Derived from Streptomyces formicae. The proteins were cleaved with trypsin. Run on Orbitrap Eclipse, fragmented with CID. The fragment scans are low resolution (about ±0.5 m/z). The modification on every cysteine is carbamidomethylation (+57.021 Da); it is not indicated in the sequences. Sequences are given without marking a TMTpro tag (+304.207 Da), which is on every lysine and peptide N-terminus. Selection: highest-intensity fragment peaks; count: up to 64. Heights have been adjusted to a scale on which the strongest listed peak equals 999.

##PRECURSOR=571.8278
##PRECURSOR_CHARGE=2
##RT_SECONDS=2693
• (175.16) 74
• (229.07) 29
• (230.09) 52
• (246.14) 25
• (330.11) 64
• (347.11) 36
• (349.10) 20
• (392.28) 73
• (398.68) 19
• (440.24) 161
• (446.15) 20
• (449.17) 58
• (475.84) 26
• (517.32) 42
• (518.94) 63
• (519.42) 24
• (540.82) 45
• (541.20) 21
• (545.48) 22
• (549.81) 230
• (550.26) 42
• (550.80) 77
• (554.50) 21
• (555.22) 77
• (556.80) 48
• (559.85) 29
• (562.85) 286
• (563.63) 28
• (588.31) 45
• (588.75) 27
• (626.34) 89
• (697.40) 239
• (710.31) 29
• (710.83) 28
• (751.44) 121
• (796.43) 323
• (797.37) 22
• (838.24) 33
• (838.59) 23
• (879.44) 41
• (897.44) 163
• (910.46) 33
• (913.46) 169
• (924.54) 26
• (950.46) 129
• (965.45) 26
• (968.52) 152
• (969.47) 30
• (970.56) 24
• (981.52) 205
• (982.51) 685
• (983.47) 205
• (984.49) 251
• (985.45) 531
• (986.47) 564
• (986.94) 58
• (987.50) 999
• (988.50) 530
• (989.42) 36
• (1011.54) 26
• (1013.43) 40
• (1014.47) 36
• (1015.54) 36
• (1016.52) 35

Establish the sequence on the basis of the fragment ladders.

The precursor appears at m/z 571.8278 with charge 2+; its neutral mass is 1141.641 Da.

We read the y series from the C-terminus, starting from water plus a proton (19.018):
y1 175.16: +156.14 = R
y2 246.14: +70.98 = A
y3 347.11: +100.97 = T
y5 517.32: +170.21 = a gap consistent with A + V, or G + L/I
y6 588.31: +70.99 = A
y7 751.44: +163.13 = Y
Delta mass, final y ion to intact peptide (MH+): 391.21 = S with the terminal +304.21

The b ions, taken from the N-terminus, build up from a proton (1.007):
b1 392.28: +391.27 = S with the terminal +304.21
b2 555.22: +162.94 = Y
b3 626.34: +71.12 = A
b4 697.40: +71.06 = A
b5 796.43: +99.03 = V
b6 897.44: +101.01 = T
b7 968.52: +71.08 = A
MH+ - H2O - last b ion: 156.12 = R

The matching peptide is SYAAVTAR; 1141.642 Da is its calculated mass.

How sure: 99%
Peak annotations: 175.16 y1; 229.07 y2-NH3; 246.14 y2; 330.11 y3-NH3; 347.11 y3; 392.28 b1; 517.32 y5; 555.22 b2; 562.85 parent-H2O++; 588.31 y6; 626.34 b3; 697.40 b4; 751.44 y7; 796.43 b5; 797.37 b5 iso1; 879.44 b6-H2O; 897.44 b6; 950.46 b7-H2O; 968.52 b7; 969.47 b7 iso1